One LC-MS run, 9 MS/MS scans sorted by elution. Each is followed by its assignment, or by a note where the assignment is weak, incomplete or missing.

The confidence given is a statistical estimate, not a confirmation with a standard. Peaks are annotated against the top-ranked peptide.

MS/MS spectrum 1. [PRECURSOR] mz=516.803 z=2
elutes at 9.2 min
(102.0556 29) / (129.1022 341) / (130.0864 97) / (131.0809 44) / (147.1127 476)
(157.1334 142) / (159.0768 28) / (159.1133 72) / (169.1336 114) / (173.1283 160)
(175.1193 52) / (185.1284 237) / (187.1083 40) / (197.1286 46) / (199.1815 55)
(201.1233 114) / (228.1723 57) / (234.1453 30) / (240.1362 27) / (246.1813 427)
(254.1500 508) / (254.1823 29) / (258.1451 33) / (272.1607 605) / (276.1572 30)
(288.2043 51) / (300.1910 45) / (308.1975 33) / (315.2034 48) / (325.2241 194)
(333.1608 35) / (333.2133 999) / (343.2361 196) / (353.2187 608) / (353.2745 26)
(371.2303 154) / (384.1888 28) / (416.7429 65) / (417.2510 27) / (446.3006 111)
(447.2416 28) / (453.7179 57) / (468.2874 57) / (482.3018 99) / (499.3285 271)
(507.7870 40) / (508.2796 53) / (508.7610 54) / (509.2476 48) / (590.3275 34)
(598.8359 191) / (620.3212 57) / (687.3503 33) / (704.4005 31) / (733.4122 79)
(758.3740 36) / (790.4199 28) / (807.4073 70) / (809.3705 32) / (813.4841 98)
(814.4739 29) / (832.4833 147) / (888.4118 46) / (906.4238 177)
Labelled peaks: [(147.1127, "y1"), (234.1453, "y2"), (620.3212, "y5"), (733.4122, "y6"), (832.4833, "y7"), (416.7429, "y7 2+"), (201.1233, "b2"), (300.1910, "b3"), (129.1022, "y1-H2O"), (130.0864, "y1-NH3"), (814.4739, "y7-H2O"), (173.1283, "a2"), (507.7870, "p-H2O 2+"), (508.2796, "p-NH3 2+"), (102.0556, "Imm-E")]
Possible identities:
1) TVVLKEESK, likely

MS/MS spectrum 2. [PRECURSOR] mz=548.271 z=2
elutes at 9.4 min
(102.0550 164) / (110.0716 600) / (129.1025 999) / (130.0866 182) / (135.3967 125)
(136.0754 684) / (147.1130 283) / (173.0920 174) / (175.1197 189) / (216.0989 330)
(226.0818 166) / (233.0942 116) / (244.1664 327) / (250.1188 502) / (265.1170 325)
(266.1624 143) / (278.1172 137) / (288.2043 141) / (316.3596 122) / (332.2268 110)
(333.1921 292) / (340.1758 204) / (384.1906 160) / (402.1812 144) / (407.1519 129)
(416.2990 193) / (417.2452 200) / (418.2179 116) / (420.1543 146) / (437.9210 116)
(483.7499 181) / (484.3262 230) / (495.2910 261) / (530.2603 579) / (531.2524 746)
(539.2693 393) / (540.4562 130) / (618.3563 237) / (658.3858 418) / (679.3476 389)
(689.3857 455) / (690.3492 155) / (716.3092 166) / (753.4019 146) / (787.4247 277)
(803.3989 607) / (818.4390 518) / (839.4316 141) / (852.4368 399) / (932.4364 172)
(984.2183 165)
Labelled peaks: -
Possible identities: not identified

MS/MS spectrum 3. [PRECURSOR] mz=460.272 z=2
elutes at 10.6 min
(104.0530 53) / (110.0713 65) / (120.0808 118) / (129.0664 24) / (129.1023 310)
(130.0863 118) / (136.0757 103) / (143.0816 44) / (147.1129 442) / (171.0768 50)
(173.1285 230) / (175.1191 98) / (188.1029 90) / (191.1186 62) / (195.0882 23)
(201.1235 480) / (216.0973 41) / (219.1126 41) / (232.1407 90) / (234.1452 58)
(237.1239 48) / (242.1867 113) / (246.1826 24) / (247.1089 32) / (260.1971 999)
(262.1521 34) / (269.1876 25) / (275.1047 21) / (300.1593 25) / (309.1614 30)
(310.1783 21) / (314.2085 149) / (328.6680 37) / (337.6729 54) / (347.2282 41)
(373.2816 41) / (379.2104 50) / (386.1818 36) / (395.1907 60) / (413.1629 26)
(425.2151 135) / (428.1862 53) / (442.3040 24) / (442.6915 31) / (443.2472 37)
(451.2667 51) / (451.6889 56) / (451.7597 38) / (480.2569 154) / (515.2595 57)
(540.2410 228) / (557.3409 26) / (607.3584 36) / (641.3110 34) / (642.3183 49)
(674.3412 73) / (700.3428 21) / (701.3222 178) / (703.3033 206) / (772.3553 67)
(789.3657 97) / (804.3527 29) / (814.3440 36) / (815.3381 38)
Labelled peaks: -
Possible identities: no confident match

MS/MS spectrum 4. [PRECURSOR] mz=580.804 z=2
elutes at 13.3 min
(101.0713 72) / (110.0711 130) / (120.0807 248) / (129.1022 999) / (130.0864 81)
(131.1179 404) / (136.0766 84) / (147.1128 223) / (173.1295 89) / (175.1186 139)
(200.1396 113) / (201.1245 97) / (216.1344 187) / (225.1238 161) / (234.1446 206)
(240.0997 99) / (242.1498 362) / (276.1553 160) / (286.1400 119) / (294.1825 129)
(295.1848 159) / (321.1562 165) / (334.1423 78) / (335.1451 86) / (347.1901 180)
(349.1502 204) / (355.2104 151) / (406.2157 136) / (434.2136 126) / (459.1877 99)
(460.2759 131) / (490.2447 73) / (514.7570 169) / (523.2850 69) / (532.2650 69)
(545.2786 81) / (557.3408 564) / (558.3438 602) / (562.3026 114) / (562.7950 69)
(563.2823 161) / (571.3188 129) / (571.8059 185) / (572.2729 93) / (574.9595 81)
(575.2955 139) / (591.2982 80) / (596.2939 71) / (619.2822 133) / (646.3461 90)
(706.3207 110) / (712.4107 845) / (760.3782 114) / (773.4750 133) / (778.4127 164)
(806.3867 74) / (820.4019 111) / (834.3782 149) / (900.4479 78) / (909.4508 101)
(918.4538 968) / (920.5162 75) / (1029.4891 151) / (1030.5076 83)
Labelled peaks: -
Possible identities: unassigned
Some peaks fit a peptide that may have been co-isolated: RFGEESQKTQIAMSK, 3+, precursor 580.63. Ions: y1 147.1128, y2 234.1446, b4 490.2447, b5 619.2822, b6 706.3207, y7 778.4127, b7 834.3782

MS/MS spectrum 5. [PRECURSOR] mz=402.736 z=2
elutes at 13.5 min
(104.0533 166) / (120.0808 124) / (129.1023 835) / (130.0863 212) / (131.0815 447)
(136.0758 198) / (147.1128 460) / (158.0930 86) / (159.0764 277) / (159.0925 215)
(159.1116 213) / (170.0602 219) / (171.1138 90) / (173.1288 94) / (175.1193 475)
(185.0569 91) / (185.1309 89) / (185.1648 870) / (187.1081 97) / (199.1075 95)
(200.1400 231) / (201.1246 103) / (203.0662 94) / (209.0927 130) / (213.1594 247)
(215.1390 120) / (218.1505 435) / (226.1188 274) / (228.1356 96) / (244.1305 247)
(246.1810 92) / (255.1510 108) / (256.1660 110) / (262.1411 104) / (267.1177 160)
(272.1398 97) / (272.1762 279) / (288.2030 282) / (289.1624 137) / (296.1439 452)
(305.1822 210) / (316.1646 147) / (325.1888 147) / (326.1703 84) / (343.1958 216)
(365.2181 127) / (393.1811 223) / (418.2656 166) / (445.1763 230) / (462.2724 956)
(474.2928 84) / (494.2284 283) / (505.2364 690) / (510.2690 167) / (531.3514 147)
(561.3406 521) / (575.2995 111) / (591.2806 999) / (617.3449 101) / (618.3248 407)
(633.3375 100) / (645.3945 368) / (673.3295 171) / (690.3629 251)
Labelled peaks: [(147.1128, "y1"), (218.1505, "y2"), (365.2181, "y3"), (462.2724, "y4"), (561.3406, "y5"), (244.1305, "b2"), (343.1958, "b3"), (129.1023, "y1-H2O"), (130.0863, "y1-NH3"), (200.1400, "y2-H2O"), (201.1246, "y2-NH3"), (226.1188, "b2-H2O"), (325.1888, "b3-H2O"), (326.1703, "b3-NH3"), (316.1646, "internal PFA"), (120.0808, "Imm-F")]
Possible identities:
1) DKVPFAK, very likely

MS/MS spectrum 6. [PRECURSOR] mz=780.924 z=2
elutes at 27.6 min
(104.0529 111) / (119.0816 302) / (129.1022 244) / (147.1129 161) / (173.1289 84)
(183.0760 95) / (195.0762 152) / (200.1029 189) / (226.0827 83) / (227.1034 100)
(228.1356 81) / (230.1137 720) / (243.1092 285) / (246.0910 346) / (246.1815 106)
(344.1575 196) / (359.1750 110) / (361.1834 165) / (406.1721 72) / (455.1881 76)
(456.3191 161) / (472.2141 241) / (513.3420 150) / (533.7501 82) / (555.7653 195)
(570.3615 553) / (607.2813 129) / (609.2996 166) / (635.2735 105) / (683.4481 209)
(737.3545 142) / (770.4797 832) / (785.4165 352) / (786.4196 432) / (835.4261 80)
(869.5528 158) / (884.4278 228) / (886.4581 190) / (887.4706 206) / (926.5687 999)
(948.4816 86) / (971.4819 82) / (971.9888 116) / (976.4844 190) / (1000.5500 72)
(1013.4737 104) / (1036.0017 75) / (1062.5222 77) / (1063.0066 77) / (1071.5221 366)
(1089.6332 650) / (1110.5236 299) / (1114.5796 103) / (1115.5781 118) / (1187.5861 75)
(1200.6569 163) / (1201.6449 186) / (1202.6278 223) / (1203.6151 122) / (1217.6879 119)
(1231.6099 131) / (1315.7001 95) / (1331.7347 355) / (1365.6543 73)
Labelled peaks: -
Possible identities: not identified
Some peaks fit a peptide that may have been co-isolated: AQAESGRYLPGTPEFQAAYER, 3+, precursor 781.05. Ions: b2 200.1029, y5 609.2996, y6 737.3545, y7 884.4278, b9 976.4844, y8 1013.4737, y9 1110.5236, b12 1231.6099

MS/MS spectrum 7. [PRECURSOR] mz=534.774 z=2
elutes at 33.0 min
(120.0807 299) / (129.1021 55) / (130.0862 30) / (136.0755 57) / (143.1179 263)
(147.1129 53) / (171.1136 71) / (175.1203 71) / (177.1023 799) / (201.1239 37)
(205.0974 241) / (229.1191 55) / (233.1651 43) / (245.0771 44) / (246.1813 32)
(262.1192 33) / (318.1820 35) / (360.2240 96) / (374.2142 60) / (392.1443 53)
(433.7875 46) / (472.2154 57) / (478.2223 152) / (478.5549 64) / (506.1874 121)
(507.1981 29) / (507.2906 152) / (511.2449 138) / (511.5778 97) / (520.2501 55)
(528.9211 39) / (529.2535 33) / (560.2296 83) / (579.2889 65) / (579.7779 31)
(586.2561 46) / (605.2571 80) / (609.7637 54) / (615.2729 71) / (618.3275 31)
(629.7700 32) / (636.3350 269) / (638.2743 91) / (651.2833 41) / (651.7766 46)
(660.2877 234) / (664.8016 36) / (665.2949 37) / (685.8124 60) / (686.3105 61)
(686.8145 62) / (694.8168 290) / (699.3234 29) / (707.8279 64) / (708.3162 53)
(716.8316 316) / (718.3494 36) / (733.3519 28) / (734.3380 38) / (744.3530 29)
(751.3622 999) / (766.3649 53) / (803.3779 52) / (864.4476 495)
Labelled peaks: -
Possible identities: not identified

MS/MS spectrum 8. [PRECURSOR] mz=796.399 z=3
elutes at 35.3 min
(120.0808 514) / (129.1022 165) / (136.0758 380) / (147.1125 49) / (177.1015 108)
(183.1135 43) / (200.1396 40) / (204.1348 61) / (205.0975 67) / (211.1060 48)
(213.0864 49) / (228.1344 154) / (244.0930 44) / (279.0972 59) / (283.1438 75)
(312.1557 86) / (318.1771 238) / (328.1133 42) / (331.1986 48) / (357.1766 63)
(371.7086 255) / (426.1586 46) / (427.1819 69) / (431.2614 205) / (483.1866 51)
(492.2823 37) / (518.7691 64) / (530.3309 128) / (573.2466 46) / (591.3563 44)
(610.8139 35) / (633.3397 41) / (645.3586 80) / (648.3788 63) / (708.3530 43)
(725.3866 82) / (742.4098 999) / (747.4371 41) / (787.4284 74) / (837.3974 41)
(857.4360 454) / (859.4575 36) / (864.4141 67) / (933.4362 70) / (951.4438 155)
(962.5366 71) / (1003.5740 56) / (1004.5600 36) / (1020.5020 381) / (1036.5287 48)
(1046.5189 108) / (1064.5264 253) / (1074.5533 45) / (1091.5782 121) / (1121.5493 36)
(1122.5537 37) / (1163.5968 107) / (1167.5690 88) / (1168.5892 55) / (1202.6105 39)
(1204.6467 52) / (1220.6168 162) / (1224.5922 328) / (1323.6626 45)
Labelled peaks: -
Possible identities: not identified

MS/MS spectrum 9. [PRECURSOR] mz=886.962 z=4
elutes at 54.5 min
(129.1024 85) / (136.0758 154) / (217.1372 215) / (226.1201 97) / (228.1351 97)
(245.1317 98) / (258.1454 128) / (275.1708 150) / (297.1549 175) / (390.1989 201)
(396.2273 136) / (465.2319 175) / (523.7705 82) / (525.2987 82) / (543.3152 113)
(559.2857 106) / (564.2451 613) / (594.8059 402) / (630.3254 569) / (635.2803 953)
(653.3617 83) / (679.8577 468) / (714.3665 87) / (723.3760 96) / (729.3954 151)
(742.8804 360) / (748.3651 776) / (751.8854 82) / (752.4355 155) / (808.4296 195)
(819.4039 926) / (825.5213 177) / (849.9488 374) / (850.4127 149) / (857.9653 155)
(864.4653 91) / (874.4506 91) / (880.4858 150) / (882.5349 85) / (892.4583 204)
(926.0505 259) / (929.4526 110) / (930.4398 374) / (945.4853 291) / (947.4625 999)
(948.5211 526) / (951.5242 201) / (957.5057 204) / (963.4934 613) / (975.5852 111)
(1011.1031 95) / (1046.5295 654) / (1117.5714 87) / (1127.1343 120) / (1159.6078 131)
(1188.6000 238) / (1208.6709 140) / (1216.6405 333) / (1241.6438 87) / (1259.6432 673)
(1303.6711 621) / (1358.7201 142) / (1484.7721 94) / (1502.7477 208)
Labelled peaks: [(864.4653, "y15 2+"), (948.5211, "y17 2+"), (929.4526, "b8"), (465.2319, "b8 2+"), (129.1024, "y1-H2O"), (1241.6438, "y11-NH3"), (136.0758, "Imm-Y")]
Possible identities:
1) IKDTEINDEVESYLPAINEILEGVDKEDLIK, long shot

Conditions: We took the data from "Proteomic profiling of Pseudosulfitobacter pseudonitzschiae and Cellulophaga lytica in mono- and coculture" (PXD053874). The study covers Cellulophaga lytica and Pseudosulfitobacter pseudonitzschiae. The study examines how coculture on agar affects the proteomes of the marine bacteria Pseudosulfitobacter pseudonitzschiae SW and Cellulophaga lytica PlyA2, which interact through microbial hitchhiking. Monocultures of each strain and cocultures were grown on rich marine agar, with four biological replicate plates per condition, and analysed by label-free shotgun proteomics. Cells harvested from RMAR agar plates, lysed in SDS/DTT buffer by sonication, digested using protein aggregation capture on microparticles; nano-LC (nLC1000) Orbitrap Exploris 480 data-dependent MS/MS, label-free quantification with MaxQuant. The sample: material: cells from agar colonies; medium: RMAR agar (1.2% agar). The proteins underwent trypsin digestion. Acquired on Orbitrap Exploris 480 with HCD.